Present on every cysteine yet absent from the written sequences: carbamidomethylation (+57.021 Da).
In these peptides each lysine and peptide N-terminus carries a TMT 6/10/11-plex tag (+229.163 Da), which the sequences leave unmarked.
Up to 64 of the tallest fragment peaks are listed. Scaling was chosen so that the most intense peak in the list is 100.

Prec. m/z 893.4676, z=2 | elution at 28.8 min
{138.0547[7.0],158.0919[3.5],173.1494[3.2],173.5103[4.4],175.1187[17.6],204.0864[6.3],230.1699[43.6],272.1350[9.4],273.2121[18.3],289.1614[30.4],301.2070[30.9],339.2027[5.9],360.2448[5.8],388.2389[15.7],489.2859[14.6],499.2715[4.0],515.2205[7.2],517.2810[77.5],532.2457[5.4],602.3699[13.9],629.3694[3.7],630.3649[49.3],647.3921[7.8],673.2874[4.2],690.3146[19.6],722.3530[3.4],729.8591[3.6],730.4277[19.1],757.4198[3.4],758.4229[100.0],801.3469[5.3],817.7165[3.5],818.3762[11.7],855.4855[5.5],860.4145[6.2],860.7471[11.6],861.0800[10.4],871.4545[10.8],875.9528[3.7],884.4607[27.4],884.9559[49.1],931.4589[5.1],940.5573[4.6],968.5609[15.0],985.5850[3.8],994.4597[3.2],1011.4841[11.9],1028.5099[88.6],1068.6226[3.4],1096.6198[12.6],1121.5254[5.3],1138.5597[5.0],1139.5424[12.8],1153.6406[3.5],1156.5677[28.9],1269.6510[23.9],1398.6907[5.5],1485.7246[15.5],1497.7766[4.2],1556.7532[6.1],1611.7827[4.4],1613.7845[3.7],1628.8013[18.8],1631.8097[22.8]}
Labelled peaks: 175.1187 -> y1+ | 289.1614 -> y2+ | 532.2457 -> y4+ | 690.3146 -> y6+ | 818.3762 -> y7+ | 931.4589 -> y8+ | 1028.5099 -> y9+ | 1156.5677 -> y10+ | 1269.6510 -> y11+ | 1398.6907 -> y12+ | 1485.7246 -> y13+ | 301.2070 -> b1+ | 388.2389 -> b2+ | 517.2810 -> b3+ | 630.3649 -> b4+ | 758.4229 -> b5+ | 968.5609 -> b7+ | 1096.6198 -> b8+ | 1153.6406 -> b9+ | 1497.7766 -> b12+ | 158.0919 -> y1-NH3+ | 272.1350 -> y2-NH3+ | 515.2205 -> y4-NH3+ | 673.2874 -> y6-NH3+ | 801.3469 -> y7-NH3+ | 1011.4841 -> y9-NH3+ | 1138.5597 -> y10-H2O+ | 1139.5424 -> y10-NH3+ | 499.2715 -> b3-H2O+ | 273.2121 -> a1+ | 360.2448 -> a2+ | 489.2859 -> a3+ | 602.3699 -> a4+ | 730.4277 -> a5+ | 1068.6226 -> a8+ | 884.4607 -> p-H2O++ | 884.9559 -> p-NH3++ | 339.2027 -> int(IQP) | 230.1699 -> cleaved tag
Likeliest peptide: ASEIQPLQGTNENR - confident, 99%
Share of listed intensity explained: 83%; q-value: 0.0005

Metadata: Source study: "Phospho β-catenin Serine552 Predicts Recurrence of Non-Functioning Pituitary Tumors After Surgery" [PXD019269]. Source species: Homo sapiens. The proteins were cleaved with trypsin. Acquired on LTQ Orbitrap with HCD.